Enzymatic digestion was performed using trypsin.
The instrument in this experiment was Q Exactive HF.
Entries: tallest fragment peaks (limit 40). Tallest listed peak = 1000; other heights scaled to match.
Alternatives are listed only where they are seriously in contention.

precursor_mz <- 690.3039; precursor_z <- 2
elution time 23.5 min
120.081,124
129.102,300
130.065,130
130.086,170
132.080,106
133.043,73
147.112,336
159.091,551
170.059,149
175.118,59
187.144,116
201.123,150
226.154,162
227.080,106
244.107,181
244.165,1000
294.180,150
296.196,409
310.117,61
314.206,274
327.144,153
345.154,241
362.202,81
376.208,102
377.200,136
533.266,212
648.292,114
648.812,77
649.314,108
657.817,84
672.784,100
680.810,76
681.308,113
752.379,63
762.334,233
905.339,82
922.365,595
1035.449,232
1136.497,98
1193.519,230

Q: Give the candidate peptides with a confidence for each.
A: WGTIC(cam)NDGNSQK, 0.99

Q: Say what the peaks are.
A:
y8	922.365
imm(W)	159.091
y1	147.112
y1-H2O	129.102
b3	345.154
y7	762.334
y9	1035.449
y11	1193.519
y5	533.266
b2	244.107
y1-NH3	130.086
b3-H2O	327.144
y6	648.292
y10	1136.497
y8-NH3	905.339
y3	362.202
imm(C(cam))	133.043